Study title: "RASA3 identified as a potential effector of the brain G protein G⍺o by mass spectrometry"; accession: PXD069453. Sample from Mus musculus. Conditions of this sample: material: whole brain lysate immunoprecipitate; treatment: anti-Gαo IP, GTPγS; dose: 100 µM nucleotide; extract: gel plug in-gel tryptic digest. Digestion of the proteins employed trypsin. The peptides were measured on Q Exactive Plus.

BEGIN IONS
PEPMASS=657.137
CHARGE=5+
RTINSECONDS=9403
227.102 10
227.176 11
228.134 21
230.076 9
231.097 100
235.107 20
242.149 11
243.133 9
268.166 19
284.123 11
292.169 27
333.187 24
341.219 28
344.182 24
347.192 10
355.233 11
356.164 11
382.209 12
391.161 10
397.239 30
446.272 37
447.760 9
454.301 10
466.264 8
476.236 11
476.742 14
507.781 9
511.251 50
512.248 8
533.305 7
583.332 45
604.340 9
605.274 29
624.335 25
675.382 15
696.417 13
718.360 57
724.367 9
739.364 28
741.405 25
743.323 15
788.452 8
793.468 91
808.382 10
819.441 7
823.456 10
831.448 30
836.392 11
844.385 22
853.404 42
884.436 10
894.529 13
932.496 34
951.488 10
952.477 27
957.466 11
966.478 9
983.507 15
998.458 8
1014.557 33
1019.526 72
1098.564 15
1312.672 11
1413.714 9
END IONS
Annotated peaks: 231.097 b2 | 284.123 internal-PDA | 292.169 y5²⁺ | 333.187 y3 | 341.219 internal-IVQ | 344.182 b3 | 355.233 internal-QLL | 397.239 y7²⁺ | 446.272 y4 | 447.760 y8²⁺ | 454.301 internal-IVQL | 583.332 y5 | 696.417 y6 | 793.468 y7 | 884.436 y17²⁺ | 1312.672 y12 | 1413.714 y13
Top hit: TEIVQLLLQHMAHPDAATTN(-17.03)GYTPLHISAR
Confidence: doubtful